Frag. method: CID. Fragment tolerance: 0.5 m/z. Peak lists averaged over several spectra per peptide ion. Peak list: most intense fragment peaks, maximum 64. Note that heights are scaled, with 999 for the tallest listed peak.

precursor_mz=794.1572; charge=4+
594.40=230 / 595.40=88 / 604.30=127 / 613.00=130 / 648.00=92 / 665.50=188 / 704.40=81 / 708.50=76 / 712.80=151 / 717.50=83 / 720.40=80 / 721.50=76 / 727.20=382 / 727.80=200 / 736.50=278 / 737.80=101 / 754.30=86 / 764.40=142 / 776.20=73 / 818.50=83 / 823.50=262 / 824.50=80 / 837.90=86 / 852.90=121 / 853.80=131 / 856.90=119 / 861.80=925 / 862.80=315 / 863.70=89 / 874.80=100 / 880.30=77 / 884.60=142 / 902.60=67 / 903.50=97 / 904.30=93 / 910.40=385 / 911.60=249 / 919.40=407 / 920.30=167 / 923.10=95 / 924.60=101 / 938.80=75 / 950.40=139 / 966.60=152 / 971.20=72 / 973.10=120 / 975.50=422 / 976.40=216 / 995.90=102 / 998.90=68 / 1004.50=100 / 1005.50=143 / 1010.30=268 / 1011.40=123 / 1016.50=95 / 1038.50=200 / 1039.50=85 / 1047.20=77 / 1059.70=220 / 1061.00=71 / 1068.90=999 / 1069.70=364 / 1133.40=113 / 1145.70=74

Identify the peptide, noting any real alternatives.
(ac)-AGRPAVAASSKWLDGFRKWYYNAAGFNK [high]

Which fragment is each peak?
594.40 (b6); 595.40 (b6 isotope); 613.00 (b12^2+ or y15^3+); 665.50 (b7); 708.50 (a8); 727.20 (b14^2+); 736.50 (b8); 823.50 (b9); 824.50 (b9 isotope); 861.80 (y14^2+); 880.30 (b23^3+); 884.60 (y8); 910.40 (b10); 911.60 (b10 isotope); 919.40 (y15^2+); 971.20 (b18^2+); 975.50 (y16^2+); 1038.50 (b11); 1039.50 (b11 isotope); 1068.90 (y17^2+); 1145.70 (b20^2+)

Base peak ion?
m/z 1068.90: y17^2+, the last 17 residues (WLDGFRKWYYNAAGFNK), charge 2+.